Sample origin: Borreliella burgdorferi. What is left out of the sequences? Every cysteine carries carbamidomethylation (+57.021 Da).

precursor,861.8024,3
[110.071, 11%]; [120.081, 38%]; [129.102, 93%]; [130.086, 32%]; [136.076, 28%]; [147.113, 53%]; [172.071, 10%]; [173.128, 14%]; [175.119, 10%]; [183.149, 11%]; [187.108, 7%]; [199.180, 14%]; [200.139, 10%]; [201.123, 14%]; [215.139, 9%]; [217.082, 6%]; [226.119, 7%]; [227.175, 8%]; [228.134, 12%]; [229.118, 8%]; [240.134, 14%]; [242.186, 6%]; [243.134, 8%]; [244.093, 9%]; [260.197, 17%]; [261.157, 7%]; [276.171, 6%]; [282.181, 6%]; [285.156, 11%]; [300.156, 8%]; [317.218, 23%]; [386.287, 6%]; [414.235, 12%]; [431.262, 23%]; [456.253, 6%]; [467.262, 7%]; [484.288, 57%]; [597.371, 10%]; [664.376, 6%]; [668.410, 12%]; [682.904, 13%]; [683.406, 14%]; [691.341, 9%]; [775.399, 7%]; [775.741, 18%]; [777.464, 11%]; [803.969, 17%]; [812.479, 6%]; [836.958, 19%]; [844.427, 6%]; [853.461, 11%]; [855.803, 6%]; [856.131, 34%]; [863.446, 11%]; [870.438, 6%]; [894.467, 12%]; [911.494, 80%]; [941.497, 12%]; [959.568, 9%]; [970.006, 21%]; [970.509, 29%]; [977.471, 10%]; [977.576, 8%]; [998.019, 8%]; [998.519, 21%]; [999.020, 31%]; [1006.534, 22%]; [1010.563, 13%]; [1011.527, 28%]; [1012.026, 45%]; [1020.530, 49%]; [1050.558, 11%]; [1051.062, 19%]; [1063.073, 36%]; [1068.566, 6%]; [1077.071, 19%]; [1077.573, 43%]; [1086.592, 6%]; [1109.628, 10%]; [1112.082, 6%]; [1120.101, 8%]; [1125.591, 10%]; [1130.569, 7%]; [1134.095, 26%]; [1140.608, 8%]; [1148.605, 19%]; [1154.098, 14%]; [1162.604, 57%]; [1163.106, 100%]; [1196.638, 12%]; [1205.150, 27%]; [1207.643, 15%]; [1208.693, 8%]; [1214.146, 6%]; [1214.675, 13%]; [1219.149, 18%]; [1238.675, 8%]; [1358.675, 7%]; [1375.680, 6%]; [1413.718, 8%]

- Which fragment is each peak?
  147.113 -> y1 +K, 260.197 -> y2 +I, 317.218 -> y3 +G, 431.262 -> y4 +N, 977.471 -> y9, 836.958 -> y15^2, 894.467 -> y16^2 +D, 1050.558 -> y19^2 +IAQ, 1214.146 -> y22^2 +LVD, 484.288 -> b4, 597.371 -> b5 +I, 668.410 -> b6 +A, 911.494 -> b8 +QD, 456.253 -> b8^2, 1010.563 -> b9 +V, 1109.628 -> b10 +V, 1208.693 -> b11 +V, 682.904 -> b12^2 +R, 803.969 -> b14^2 +IE, 941.497 -> b16^2 +DC, 970.006 -> b17^2 +G, 1020.530 -> b18^2 +T, 1077.071 -> b19^2 +I, 1134.095 -> b20^2 +N, 1162.604 -> b21^2 +G, 1219.149 -> b22^2 +I, 129.102 -> y1-H2O, 130.086 -> y1-NH3, 242.186 -> y2-H2O, 414.235 -> y4-NH3, 844.427 -> y8-H2O, 1358.675 -> y12-NH3, 1148.605 -> y21-H2O^2, 1205.150 -> y22-H2O^2, 467.262 -> b4-NH3, 1011.527 -> b18-H2O^2, 1012.026 -> b18-NH3^2, 1068.566 -> b19-NH3^2, 1154.098 -> b21-NH3^2, 855.803 -> parent-H2O^3, 856.131 -> parent-NH3^3, 172.071 -> internal NG, 200.139 -> internal IN-CO, 201.123 -> internal DI-CO, 215.139 -> internal TI, 228.134 -> internal IN, 229.118 -> internal DI, 243.134 -> internal IE, 244.093 -> internal QD, 285.156 -> internal ING, 300.156 -> internal DIA, 683.406 -> b12^2 isotope, 970.509 -> b17^2 isotope, 1051.062 -> y19^2 isotope, 1077.573 -> b19^2 isotope, 1163.106 -> b21^2 isotope

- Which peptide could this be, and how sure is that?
  * RLVDIAQDVVVRIEDCGTINGIK | very strong, 99%

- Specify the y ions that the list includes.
  y1, y2, y3, y4, y9, y15, y16, y19 and y22.